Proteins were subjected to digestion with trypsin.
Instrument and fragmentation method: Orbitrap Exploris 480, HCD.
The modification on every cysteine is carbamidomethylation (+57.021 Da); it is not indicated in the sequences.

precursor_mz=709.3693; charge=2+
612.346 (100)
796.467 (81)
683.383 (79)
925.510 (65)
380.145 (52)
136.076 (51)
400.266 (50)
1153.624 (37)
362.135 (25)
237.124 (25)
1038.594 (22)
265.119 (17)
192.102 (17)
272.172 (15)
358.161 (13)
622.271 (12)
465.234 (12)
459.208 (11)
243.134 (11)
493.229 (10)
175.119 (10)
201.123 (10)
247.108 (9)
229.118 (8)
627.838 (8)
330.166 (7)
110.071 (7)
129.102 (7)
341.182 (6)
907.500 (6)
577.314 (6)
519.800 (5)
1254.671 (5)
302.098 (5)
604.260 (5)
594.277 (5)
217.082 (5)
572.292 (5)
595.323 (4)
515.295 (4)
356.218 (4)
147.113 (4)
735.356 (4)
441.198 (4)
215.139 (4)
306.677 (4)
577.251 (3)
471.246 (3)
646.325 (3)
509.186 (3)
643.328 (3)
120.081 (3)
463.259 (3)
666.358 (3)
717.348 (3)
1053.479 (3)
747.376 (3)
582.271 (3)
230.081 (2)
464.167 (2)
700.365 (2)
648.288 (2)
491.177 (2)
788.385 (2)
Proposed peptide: YTDLELAPDKPR
Assignment confidence: 99%
Calculated mass: 1416.7249 Da
Marked peaks: 136.076 -> imm Y | 175.119 -> y1 | 201.123 -> int. DL-CO | 215.139 -> int. LE-CO | 217.082 -> int. TD | 229.118 -> int. DL | 237.124 -> a2 | 243.134 -> int. LE | 247.108 -> b2-H2O | 265.119 -> b2 | 272.172 -> y2 | 330.166 -> int. TDL | 341.182 -> int. PDK | 356.218 -> int. LEL | 358.161 -> int. DLE | 362.135 -> b3-H2O | 380.145 -> b3 | 400.266 -> y3 | 459.208 -> int. TDLE | 463.259 -> y8++ | 465.234 -> a4 | 471.246 -> int. DLEL | 493.229 -> b4 | 515.295 -> y4 | 519.800 -> y9++ | 577.314 -> y10++ | 594.277 -> a5 | 595.323 -> y5-NH3 | 604.260 -> b5-H2O | 612.346 -> y5 | 622.271 -> b5 | 627.838 -> y11++ | 666.358 -> y6-NH3 | 683.383 -> y6 | 700.365 -> parent-H2O++ | 717.348 -> b6-H2O | 735.356 -> b6 | 788.385 -> b7-H2O | 796.467 -> y7 | 907.500 -> y8-H2O | 925.510 -> y8 | 1038.594 -> y9 | 1153.624 -> y10 | 1254.671 -> y11